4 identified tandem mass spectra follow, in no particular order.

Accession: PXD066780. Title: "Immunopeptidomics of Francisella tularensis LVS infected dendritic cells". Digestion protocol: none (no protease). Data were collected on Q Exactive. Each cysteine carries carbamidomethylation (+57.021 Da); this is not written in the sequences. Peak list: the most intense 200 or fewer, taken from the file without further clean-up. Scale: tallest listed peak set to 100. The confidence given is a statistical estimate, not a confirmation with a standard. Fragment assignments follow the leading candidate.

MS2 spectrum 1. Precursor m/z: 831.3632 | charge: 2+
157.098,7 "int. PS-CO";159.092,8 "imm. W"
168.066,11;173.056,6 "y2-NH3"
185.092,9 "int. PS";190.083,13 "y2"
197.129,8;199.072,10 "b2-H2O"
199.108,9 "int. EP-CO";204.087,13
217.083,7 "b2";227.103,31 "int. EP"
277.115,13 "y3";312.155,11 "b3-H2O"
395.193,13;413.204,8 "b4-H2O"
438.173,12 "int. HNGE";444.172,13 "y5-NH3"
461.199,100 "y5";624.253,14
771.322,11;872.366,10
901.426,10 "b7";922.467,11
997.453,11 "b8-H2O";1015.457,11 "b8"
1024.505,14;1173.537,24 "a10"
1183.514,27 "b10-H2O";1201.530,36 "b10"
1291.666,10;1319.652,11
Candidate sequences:
- ESITFWHNGEPSSGN - 0.90
Modifications: none
Elemental formula: C72H100N20O26
Mass error: +0.1 ppm
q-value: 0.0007
Order not fixed by the main ion series: E1-S2, I3-H7, G9-E10, P11-S12, G14-N15

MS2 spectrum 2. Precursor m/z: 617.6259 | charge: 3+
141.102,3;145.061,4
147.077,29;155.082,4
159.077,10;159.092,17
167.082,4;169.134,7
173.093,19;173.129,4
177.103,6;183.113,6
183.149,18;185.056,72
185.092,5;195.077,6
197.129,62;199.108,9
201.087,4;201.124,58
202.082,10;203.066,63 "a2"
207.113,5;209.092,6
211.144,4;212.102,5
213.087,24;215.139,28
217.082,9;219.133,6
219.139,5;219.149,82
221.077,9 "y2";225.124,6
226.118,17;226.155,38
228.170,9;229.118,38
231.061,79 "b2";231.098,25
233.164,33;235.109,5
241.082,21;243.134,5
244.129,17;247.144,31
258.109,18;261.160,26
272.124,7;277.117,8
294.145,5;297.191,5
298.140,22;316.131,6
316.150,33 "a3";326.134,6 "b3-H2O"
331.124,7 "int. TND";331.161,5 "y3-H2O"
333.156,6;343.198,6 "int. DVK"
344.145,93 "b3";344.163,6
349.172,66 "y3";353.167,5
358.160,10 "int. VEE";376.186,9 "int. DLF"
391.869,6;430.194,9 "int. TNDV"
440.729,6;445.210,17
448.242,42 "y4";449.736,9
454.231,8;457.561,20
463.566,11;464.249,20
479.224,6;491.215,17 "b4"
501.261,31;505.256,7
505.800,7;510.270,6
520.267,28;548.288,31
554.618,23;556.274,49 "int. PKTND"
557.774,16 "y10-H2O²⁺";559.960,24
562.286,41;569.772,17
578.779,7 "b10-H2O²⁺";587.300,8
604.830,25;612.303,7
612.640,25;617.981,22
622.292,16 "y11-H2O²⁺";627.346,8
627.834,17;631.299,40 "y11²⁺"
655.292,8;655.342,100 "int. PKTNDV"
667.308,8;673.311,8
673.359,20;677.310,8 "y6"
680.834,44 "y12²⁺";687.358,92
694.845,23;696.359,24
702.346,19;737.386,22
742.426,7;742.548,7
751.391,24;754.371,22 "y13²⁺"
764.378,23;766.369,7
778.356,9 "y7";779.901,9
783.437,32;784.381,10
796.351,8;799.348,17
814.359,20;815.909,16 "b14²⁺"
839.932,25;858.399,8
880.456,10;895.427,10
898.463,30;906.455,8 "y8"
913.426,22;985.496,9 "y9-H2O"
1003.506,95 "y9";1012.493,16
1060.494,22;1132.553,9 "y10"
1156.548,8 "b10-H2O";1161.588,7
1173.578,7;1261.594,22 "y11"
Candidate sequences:
- DDLFVEEPKTNDVKDS - 0.99
Modifications: none
Elemental formula: C79H123N19O32
Mass error: -1.2 ppm
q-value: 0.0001
From protein: Transport and Golgi organization protein 1 homolog (Mia3, Q8BI84)
Order not fixed by the main ion series: N11-D12, D15-S16

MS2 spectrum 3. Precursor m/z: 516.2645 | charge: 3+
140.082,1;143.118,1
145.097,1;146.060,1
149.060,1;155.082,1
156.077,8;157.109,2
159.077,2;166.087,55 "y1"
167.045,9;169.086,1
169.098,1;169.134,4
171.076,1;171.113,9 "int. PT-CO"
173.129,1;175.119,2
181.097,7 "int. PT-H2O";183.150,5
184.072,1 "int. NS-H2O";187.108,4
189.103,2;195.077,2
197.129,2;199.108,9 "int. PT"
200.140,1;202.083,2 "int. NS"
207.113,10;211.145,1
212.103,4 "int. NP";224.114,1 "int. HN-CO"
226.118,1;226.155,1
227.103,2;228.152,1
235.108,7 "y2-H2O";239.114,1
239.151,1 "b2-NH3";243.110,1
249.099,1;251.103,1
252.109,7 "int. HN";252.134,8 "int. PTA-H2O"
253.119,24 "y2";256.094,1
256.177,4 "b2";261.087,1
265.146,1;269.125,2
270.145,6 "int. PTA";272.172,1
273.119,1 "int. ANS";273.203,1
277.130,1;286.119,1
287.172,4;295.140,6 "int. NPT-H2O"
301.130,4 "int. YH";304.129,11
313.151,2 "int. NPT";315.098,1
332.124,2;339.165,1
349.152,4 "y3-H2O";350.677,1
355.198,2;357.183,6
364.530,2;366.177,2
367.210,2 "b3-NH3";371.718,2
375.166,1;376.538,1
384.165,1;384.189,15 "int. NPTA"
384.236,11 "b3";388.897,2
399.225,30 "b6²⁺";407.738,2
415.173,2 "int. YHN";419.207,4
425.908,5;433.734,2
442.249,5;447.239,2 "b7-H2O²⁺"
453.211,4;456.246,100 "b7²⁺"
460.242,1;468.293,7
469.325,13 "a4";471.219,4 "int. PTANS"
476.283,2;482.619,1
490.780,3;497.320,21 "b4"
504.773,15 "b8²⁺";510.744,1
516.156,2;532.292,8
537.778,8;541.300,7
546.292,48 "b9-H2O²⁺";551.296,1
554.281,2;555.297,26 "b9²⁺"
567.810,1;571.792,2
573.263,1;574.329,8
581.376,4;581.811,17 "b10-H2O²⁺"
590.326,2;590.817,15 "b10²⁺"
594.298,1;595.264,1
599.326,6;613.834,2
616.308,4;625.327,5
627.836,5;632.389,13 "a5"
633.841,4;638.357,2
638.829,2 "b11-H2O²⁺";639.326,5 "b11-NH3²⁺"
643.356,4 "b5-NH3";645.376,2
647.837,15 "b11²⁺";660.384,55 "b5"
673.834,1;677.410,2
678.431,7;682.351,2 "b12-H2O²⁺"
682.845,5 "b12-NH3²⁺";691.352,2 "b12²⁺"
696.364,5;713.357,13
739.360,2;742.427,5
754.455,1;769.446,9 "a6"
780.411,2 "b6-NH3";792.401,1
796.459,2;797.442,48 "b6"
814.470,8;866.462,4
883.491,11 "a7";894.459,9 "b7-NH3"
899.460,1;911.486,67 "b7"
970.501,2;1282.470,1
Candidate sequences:
- RVQIYHNPTANSF - 0.99
Modifications: none
Elemental formula: C69H103N21O20
Mass error: +1.8 ppm
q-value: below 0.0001
From protein: Vasodilator-stimulated phosphoprotein (Vasp, P70460)
Order not fixed by the main ion series: R1-V2

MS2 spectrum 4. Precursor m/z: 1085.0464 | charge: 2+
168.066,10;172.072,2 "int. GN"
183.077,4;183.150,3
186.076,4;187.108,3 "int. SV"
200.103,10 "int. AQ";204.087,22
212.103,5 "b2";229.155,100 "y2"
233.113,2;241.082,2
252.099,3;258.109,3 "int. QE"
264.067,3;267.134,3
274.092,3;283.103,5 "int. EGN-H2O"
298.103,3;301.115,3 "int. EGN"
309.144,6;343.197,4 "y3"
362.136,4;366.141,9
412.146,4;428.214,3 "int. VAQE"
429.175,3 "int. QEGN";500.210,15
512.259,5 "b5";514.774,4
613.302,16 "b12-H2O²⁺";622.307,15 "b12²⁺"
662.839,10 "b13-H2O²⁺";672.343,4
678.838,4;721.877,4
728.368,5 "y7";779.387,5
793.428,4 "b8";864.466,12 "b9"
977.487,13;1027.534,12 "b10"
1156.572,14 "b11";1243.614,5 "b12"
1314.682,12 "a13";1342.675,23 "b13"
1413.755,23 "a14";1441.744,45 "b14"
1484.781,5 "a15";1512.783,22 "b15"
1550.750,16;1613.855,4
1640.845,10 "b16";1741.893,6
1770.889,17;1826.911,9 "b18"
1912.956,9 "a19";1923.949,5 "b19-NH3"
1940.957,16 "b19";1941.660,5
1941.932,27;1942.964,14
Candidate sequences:
- NPSGRPALAYESVVAQEGNPI - 0.99
Modifications: none
Elemental formula: C94H149N27O32
Mass error: -3.7 ppm
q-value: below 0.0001
From protein: Plexin-A1 (Plxna1, P70206)
Order not fixed by the main ion series: N1-P2, S3-R5, P6-L8, E17-G18, P20-I21